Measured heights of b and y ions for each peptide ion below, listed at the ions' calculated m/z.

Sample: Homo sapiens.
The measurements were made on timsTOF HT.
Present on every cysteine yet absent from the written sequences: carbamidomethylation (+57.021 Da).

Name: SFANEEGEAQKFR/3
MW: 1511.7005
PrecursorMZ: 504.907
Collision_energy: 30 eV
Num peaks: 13
322.187 45 y2
418.225 100 y7^2+
450.282 53 y3
482.746 64 y8^2+
578.341 39 y4
596.267 40 b11^2+
604.289 47 y10^2+
639.807 26 y11^2+
649.378 42 y5
778.421 23 y6
835.442 27 y7
964.485 49 y8
1093.527 15 y9

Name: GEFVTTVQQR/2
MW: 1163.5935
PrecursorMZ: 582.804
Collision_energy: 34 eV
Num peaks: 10
303.178 17 y2
334.140 75 b3
431.236 21 y3
530.305 28 y4
534.256 77 b5
631.352 46 y5
635.304 98 b6
732.400 100 y6
831.468 28 y7
978.537 82 y8

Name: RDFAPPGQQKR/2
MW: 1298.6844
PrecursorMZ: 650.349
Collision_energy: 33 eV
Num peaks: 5
431.272 100 y3
869.426 43 b8
1028.564 60 y9
1125.580 59 b10
1143.591 43 y10

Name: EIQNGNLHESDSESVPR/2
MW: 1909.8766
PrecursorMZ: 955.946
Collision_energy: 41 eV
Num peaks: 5
587.315 39 y5
674.347 100 y6
876.406 80 y8
1426.656 31 y13
1540.699 16 y14

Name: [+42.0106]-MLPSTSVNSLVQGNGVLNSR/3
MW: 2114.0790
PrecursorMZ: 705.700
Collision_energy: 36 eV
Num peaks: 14
287.142 41 b2
376.194 45 y3
489.278 83 y4
522.283 100 y10^2+
572.275 66 b5
645.368 67 y6
759.411 34 y7
816.432 75 y8
914.979 96 y18^2+
944.491 96 y9
959.450 40 b9
1043.559 46 y10
1156.643 32 y11
1357.718 38 y13

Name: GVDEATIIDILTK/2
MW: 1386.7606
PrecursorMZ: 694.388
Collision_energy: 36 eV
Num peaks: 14
248.160 62 y2
272.124 38 b3
361.245 32 y3
472.204 100 b5
474.329 62 y4
573.251 42 b6
589.356 69 y5
702.440 53 y6
815.524 43 y7
916.571 36 y8
987.608 56 y9
1027.531 55 b10
1116.651 98 y10
1231.678 64 y11

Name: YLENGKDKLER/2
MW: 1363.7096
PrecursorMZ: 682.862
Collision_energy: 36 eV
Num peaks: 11
277.155 45 b2
304.162 40 y2
406.197 61 b3
417.246 57 y3
520.240 67 b4
545.341 100 y4
577.262 50 b5
660.367 63 y5
845.484 61 y7
959.527 25 y8
1088.569 47 y9

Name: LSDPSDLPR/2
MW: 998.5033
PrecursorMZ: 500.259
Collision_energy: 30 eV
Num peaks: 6
385.256 100 y3
413.203 54 b4
587.315 38 y5
684.367 46 y6
799.394 35 y7
886.427 65 y8

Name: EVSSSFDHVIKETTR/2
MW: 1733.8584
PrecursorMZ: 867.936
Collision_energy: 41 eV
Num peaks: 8
377.214 100 y3
506.257 34 y4
634.352 44 y5
752.310 34 b7
846.504 21 y7
889.369 30 b8
983.563 17 y8
988.437 25 b9

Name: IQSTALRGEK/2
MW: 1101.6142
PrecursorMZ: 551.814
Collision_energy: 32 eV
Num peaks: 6
333.177 85 y3
602.362 100 y5
673.399 41 y6
774.447 51 y7
861.479 63 y8
989.537 68 y9